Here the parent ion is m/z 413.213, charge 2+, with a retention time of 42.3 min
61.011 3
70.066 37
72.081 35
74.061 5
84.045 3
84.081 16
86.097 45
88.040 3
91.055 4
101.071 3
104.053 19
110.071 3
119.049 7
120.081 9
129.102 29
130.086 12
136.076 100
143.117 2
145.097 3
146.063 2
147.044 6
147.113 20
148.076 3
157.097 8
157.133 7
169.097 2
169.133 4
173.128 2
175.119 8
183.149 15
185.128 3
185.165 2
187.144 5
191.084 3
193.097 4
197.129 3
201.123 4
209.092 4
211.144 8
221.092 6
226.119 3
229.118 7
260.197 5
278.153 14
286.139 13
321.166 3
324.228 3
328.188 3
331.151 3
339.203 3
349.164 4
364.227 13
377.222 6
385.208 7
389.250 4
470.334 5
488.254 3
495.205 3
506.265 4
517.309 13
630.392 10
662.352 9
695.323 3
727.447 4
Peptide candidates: {"YGVEVMK": 0.99}
Modifications: none
Formula: C37H60N8O11S
Matched intensity: 50%
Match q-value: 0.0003
Neutral mass: 824.411 Da
Peaks accounted for:
136.076,imm. Y
72.081,imm. V
129.102,y1-H2O
147.113,y1
104.053,imm. M
84.081,imm. K-NH3
278.153,y2
286.139,internal GVE
130.086,y1-NH3
662.352,y6
385.208,internal GVEV
221.092,b2
377.222,y3
193.097,a2
506.265,y4
84.045,imm. E-H2O
488.254,y4-H2O
328.188,internal VEV

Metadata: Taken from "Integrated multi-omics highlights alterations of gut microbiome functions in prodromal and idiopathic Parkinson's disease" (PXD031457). Multi-omics study (metagenomics, metatranscriptomics, metabolomics and metaproteomics) of fecal microbiomes from people with Parkinson's disease, people with idiopathic REM sleep behaviour disorder (a prodrome of Parkinson's disease) and healthy controls. These runs are label-free metaproteomics of stool samples, aimed at functional differences of the gut microbiome between the groups. Experimental condition: organism: human gut metagenome; material: feces. The sample was digested using trypsin. Measured on Q Exactive HF.